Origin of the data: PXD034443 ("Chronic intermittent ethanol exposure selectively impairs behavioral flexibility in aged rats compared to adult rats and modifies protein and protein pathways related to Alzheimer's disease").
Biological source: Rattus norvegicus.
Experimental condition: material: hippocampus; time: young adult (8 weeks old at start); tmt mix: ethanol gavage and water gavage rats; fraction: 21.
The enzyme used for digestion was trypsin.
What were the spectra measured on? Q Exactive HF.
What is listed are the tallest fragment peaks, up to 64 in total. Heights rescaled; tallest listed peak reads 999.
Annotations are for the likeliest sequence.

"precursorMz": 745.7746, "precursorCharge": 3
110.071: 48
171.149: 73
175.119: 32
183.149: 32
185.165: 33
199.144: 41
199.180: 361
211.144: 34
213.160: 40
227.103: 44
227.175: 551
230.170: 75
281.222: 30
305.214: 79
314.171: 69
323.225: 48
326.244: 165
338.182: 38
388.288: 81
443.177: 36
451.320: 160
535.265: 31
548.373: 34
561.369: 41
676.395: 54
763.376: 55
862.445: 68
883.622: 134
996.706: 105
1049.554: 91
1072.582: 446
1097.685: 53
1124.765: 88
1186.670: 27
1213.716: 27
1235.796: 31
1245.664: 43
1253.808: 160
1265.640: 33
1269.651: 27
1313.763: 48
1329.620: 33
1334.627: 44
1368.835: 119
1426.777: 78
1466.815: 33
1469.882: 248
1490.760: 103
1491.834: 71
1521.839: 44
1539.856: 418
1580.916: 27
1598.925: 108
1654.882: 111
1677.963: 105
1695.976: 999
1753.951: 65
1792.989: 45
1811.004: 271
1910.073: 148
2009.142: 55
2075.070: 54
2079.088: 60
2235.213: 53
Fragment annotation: 171.149 is internal VV-CO, 185.165 is internal LV-CO, 199.144 is internal VV, 199.180 is a2, 213.160 is internal LV, 227.103 is internal PE, 227.175 is b2, 305.214 is cleaved tag, 314.171 is internal VVD, 326.244 is b3, 443.177 is internal DPET, 451.320 is y1, 883.622 is y2, 996.706 is y3, 1124.765 is y4, 1235.796 is y5-H2O, 1253.808 is y5, 1368.835 is y6, 1469.882 is y7, 1580.916 is y8-H2O, 1598.925 is y8, 1677.963 is y9-H2O, 1695.976 is y9, 1792.989 is y10-H2O, 1811.004 is y10, 1910.073 is y11, 2009.142 is y12
Candidate: LLVVDPETDEQLK[+304.2071]K[+304.2071], 0.99
Calculated mass: 2234.3019 Da | Precursor error: +0.0 ppm | Cleavages seen: 12 of 13 | From protein: Na(+)/H(+) exchange regulatory cofactor NHE-RF1 (Nherf1, Q9JJ19) | Organism: Rattus norvegicus | Residues the ladder does not order: none